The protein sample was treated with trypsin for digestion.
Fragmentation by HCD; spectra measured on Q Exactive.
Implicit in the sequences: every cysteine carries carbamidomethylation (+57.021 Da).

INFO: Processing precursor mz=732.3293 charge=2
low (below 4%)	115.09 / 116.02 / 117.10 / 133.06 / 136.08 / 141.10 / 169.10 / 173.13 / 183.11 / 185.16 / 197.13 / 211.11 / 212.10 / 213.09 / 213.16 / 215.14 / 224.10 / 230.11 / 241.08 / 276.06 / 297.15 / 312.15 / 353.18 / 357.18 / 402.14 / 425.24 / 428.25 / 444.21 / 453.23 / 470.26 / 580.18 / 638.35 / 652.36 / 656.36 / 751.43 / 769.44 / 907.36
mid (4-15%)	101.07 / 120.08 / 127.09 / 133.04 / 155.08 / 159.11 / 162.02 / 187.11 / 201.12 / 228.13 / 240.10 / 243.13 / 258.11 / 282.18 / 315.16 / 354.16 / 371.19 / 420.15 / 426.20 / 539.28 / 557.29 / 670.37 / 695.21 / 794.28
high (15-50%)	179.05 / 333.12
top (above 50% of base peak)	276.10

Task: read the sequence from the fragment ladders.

The precursor is at m/z 732.3293, its charge is 2+, and its neutral mass is 1462.644 Da.

Here is the y series, read from the C-terminus and starting from water plus a proton (19.018):
y1 179.05: +160.03 = C(+57.02)
y2 276.10: +97.05 = P
y3 333.12: +57.02 = G
y4 420.15: +87.03 = S
y5 580.18: +160.03 = C(+57.02)
y6 695.21: +115.03 = D
y7 794.28: +99.07 = V
y8 907.36: +113.08 = L/I
Whole peptide (MH+) minus the last y ion: 556.29 = a gap, not read here

Take a proton (1.007) as the start and read the b series from the N-terminus:
b2 201.12: +200.11 = a gap that fits L/I + S, or T + V (order open)
b4 428.25: +227.13 = a gap that fits A + R, or L/I + N, or Q + V (order open)
b5 557.29: +129.04 = E
b6 670.37: +113.08 = L/I
b7 769.44: +99.07 = V

The steps fix <gap 200.11><gap 227.13>ELVDCSGPC, where a mass stands for residues that they leave open. Each L may be isoleucine.

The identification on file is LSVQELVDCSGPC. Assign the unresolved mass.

LS accounts for the 200.11 gap (calc. 200.116).
VQ accounts for the 227.13 gap (calc. 227.127).
Its calculated mass is 1462.643 Da, and the precursor gives 1462.644.

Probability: 99%
Matched peaks: y2 at 276.10 | y1 at 179.05 | y3 at 333.12 | QE internal at 258.11 | y6 at 695.21 | GP-28 internal at 127.09 | GP internal at 155.08 | y4 at 420.15 | QEL internal at 371.19 | VQ internal at 228.13 | b3-18 at 282.18 | imm. C(cam) at 133.04 | b5-18 at 539.28 | b5 at 557.29 | SV-28 internal at 159.11 | y7 at 794.28 | b2 at 201.12 | QE-18 internal at 240.10 | b6 at 670.37 | SV internal at 187.11 | imm. Q at 101.07 | EL internal at 243.13 | SVQ internal at 315.16 | b7 at 769.44 | b2-18 at 183.11 | SVQE internal at 444.21 | QEL-18 internal at 353.18 | EL-28 internal at 215.14 | a2 at 173.13 | y5 at 580.18 | b6-18 at 652.36 | VQE internal at 357.18 | LV-28 internal at 185.16 | QE-28 internal at 230.11 | DC internal at 276.06 | b7-18 at 751.43 | b4 at 428.25 | SVQ-18 internal at 297.15 | VQEL internal at 470.26 | y8 at 907.36 | y4-18 at 402.14 | LV internal at 213.16 | SV-18 internal at 169.10